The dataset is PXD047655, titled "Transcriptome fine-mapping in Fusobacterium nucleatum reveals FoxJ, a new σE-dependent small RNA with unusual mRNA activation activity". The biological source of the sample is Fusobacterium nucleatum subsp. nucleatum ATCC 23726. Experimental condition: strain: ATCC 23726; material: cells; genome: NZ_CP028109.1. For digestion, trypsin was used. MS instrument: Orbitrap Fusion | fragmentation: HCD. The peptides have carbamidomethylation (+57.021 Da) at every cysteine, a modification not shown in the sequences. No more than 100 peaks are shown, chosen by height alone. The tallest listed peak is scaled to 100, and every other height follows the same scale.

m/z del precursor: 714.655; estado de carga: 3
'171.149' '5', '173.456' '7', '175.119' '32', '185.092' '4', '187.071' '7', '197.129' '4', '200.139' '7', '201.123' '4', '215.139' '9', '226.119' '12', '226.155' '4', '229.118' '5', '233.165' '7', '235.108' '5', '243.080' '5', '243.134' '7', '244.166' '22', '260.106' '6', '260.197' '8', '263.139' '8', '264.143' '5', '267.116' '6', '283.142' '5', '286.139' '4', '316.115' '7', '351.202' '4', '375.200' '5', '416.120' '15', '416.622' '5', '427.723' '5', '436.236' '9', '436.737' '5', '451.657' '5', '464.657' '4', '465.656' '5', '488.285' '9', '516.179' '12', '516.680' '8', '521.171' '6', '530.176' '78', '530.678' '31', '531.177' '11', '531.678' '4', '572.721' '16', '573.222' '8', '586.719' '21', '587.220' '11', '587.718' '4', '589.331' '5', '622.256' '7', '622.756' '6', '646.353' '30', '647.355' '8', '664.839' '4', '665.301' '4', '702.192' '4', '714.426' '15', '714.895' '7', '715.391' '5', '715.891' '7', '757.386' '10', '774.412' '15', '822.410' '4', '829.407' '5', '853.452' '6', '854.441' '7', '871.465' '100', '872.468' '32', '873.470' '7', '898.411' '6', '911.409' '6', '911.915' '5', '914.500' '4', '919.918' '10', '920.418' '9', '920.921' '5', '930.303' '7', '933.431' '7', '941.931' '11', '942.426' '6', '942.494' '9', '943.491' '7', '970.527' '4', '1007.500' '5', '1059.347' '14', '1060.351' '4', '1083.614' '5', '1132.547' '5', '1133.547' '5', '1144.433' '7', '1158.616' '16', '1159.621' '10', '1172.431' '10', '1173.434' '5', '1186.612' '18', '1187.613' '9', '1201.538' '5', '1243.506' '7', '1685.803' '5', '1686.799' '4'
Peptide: MQSGEMEVELVPQGTLAER, carrying a calcium ion in place of two protons (+37.947 Da) at an undetermined site
Confidence in the match: 90%
Protein match: 3-oxoacid CoA-transferase, A subunit (ctfA, D5RCS0) | Position in protein: 88-106 | Protein's organism: Fusobacterium nucleatum | Neutral mass: 2140.943 Da
Assigned peaks: 175.119 = y1, 243.080 = b2-NH3, 260.106 = b2, 283.142 = int(PQG), 375.200 = y3, 427.723 = y8-NH3++, 436.236 = y8++, 436.737 = y8++ iso1, 488.285 = y4, 589.331 = y5, 646.353 = y6, 647.355 = y6 iso1, 702.192 = b6, 757.386 = y7-NH3, 774.412 = y7, 853.452 = y8-H2O, 854.441 = y8-NH3, 871.465 = y8, 872.468 = y8 iso1, 873.470 = y8 iso2, 898.411 = y16++, 930.303 = b8, 941.931 = y17++, 942.426 = y17++ iso1, 970.527 = y9, 1059.347 = b9, 1060.351 = b9 iso1, 1083.614 = y10, 1144.433 = a10, 1172.431 = b10, 1173.434 = b10 iso1